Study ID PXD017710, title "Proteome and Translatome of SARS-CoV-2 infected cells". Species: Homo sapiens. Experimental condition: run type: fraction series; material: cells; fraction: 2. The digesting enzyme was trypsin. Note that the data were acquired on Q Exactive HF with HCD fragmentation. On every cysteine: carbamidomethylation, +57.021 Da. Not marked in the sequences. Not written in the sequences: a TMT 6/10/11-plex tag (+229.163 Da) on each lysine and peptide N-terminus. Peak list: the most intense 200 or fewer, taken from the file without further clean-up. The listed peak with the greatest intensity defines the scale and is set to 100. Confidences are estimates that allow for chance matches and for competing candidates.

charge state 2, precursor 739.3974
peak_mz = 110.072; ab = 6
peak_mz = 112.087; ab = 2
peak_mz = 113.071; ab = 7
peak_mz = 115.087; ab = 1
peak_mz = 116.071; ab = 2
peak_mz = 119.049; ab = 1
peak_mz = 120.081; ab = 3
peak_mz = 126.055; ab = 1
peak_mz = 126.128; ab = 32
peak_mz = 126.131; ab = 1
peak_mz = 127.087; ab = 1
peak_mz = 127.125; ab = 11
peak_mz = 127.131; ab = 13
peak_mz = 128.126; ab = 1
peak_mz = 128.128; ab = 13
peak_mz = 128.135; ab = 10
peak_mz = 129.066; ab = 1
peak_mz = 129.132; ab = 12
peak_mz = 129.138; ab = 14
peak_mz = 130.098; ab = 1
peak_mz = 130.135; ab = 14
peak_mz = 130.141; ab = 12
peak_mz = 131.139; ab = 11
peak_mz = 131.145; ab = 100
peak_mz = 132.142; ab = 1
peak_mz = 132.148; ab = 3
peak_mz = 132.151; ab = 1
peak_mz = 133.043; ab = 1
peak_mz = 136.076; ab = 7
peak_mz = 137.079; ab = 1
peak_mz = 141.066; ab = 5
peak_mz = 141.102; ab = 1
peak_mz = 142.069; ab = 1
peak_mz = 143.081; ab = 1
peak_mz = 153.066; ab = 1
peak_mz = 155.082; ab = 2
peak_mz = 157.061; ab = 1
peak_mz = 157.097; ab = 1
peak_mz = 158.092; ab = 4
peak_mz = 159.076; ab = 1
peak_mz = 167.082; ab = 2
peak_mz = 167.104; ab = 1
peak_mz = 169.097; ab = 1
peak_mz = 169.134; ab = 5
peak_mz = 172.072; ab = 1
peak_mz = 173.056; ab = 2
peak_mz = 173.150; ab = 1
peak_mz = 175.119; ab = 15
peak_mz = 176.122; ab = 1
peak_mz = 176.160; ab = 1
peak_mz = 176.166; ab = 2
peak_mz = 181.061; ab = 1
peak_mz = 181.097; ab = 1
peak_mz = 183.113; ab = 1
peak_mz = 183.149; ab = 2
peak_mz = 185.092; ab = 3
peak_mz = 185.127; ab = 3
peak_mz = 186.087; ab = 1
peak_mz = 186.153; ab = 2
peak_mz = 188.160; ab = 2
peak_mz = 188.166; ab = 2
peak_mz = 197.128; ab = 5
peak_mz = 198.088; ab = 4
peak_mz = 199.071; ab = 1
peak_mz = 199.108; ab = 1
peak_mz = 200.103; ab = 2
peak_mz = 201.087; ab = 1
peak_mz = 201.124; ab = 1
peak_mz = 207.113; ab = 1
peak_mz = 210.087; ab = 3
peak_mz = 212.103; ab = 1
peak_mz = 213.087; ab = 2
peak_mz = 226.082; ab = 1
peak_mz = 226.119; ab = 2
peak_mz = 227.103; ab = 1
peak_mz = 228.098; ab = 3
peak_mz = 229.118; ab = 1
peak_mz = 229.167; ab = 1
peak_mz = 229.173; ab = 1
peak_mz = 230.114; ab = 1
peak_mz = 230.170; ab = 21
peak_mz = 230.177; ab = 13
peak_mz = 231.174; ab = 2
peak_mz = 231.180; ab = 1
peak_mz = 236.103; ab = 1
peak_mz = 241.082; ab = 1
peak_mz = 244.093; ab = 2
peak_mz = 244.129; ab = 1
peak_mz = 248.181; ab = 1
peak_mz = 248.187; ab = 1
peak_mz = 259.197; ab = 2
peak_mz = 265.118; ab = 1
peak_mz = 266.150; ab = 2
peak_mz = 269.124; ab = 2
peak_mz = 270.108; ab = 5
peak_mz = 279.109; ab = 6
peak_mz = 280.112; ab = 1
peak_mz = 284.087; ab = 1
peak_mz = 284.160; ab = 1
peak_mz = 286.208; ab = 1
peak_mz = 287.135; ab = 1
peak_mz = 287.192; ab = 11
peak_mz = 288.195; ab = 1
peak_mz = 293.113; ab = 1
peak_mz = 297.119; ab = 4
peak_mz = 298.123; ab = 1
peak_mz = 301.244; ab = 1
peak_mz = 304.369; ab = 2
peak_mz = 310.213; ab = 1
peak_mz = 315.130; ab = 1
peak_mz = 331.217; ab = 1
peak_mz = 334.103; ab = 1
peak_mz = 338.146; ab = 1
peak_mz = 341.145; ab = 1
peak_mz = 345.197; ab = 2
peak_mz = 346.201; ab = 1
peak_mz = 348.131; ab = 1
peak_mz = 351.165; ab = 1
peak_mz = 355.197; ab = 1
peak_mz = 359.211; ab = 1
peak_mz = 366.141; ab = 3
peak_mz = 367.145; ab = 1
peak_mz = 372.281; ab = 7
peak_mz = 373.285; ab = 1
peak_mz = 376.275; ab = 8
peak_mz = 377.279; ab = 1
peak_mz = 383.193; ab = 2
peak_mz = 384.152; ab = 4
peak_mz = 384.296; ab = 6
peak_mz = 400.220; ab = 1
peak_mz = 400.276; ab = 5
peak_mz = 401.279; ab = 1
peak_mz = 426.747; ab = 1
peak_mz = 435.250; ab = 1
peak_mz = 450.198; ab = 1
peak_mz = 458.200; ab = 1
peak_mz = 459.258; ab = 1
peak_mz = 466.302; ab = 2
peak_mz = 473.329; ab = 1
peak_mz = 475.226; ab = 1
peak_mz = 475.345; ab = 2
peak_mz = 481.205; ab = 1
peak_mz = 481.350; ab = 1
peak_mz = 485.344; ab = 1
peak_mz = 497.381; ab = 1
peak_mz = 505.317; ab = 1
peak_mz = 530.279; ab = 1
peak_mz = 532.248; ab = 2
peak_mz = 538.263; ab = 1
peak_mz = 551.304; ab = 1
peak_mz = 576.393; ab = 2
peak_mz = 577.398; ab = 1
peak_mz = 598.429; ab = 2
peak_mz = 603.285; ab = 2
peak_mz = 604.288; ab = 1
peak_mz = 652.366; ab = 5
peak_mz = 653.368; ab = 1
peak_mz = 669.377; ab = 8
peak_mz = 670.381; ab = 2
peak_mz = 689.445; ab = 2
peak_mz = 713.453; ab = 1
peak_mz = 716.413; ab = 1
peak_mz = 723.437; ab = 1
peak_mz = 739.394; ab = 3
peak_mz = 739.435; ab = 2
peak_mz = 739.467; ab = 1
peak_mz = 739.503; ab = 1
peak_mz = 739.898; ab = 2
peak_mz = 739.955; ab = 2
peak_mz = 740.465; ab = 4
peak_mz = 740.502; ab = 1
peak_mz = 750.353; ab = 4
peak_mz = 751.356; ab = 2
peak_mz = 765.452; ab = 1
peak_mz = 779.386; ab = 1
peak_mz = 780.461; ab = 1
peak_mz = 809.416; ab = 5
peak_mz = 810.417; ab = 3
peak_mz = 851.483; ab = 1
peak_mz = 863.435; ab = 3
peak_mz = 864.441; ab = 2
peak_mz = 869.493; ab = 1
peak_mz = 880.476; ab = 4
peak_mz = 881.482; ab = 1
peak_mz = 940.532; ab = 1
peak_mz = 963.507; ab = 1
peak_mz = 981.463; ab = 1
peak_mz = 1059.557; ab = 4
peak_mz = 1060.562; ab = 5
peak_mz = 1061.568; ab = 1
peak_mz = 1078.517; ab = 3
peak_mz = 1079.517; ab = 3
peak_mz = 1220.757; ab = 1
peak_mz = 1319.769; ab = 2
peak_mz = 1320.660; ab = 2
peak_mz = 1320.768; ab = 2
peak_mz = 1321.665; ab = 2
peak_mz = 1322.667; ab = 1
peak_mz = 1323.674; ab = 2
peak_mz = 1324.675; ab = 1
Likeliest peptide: GLPGDISAAYER (0.99)
Elemental formula: C62[13C]4H105N16[15N]O21; Backbone bonds with an ion: 7 of 11; Observed mass: 1476.780 Da
Interpreted peaks:
* 112.09 = immonium R-NH3
* 126.13 = reporter
* 126.13 = reporter
* 127.13 = reporter
* 127.13 = reporter
* 128.13 = reporter
* 128.13 = reporter
* 128.14 = reporter
* 129.13 = reporter
* 129.14 = reporter
* 130.14 = reporter
* 130.14 = reporter
* 131.14 = reporter
* 131.15 = reporter
* 132.14 = reporter isotope
* 132.15 = reporter isotope
* 136.08 = immonium Y
* 137.08 = immonium Y isotope
* 158.09 = y1-NH3
* 175.12 = y1
* 176.12 = y1 isotope
* 212.10 = int. SAA-H2O
* 230.11 = int. SAA
* 230.17 = cleaved tag
* 231.17 = cleaved tag isotope
* 259.20 = a1
* 270.11 = int. PGD
* 287.14 = y2-NH3
* 287.19 = b1
* 288.20 = b1 isotope
* 372.28 = a2
* 373.29 = a2 isotope
* 383.19 = int. LPGD
* 400.28 = b2
* 401.28 = b2 isotope
* 450.20 = y3-NH3
* 538.26 = y4
* 669.38 = b5
* 670.38 = b5 isotope
* 739.39 = prec++
* 809.42 = y7
* 810.42 = y7 isotope
* 851.48 = b7-H2O
* 869.49 = b7
* 940.53 = b8
* 981.46 = y9
* 1078.52 = y10
* 1079.52 = y10 isotope